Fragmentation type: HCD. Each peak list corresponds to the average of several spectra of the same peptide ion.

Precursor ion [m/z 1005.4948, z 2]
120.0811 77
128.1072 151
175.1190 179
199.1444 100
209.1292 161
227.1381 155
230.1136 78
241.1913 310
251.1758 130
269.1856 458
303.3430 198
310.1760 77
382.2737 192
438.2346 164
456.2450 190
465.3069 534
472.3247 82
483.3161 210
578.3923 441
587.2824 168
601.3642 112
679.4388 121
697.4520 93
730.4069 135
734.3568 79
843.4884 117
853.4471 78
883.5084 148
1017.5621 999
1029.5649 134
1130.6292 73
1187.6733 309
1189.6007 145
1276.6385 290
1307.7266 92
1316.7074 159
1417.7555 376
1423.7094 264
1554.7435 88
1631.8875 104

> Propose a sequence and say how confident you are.
[+42.0106]-LATQMFSC[+57.0215]WLEEALLR
Confidence: 99%
Other possibilities: none close

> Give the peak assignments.
120.0811: immonium F
128.1072: a1
175.1190: y1
199.1444: a2
209.1292: b2-H2O
227.1381: b2
310.1760: b3-H2O
438.2346: b4-H2O
456.2450: b4
472.3247: y4
587.2824: b5
601.3642: y5
730.4069: y6
734.3568: b6
843.4884: y7
1029.5649: y8
1189.6007: y9
1276.6385: y10
1423.7094: y11
1554.7435: y12

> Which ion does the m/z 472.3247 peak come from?
The peak at m/z 472.3247 is the ion y4, which here means the last 4 residues (ALLR), charge 1+.

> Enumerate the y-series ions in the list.
y1, y4, y5, y6, y7, y8, y9, y10, y11 and y12.